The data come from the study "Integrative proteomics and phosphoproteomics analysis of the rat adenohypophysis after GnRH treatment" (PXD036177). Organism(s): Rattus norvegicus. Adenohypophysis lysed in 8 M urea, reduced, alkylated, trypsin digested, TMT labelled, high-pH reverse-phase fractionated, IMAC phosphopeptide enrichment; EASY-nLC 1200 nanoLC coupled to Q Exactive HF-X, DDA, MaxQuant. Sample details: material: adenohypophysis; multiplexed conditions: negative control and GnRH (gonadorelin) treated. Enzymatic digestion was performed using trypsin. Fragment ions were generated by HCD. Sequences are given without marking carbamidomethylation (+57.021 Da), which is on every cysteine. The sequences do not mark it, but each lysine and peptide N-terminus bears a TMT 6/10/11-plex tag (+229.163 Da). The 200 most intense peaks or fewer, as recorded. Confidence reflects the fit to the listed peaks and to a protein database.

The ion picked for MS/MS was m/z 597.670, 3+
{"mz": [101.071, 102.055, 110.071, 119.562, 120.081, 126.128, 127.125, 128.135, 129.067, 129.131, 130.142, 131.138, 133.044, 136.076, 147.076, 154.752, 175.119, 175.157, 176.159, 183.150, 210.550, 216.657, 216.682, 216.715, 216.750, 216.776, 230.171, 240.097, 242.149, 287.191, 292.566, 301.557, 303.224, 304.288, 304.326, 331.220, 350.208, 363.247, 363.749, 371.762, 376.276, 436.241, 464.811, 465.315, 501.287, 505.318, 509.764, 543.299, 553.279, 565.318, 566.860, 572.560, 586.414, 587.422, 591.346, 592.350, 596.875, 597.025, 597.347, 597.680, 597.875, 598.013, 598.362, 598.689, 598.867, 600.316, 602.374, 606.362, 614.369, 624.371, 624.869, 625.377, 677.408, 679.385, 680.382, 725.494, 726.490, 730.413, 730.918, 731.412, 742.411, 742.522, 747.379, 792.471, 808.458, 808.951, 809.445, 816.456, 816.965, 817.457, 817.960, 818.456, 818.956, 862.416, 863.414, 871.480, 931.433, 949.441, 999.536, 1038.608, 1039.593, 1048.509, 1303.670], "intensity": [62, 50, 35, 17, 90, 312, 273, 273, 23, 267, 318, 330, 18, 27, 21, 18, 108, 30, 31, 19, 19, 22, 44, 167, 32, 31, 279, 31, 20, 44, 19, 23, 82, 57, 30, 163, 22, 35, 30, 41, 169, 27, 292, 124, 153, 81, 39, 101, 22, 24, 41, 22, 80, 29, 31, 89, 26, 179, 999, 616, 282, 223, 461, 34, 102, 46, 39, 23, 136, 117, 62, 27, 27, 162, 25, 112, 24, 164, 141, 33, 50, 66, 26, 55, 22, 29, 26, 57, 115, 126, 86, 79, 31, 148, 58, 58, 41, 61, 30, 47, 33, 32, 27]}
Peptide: AAELQEQLSSEK - 99%
Formula: C71[13C]8H133N17[15N]2O27 | Bond coverage: 8 of 11 | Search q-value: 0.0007 | Measured neutral mass: 1789.988 Da
Fragment matches:
101.071 → immonium Q
102.055 → immonium E
126.128 → reporter ion
127.125 → reporter ion
128.135 → reporter ion
129.131 → reporter ion
130.142 → reporter ion
131.138 → reporter ion
230.171 → cleaved tag
376.276 → y1
501.287 → b3
505.318 → y2
592.350 → y3
614.369 → b4
679.385 → y4
680.382 → y4 isotope
792.471 → y5
871.480 → b6
999.536 → b7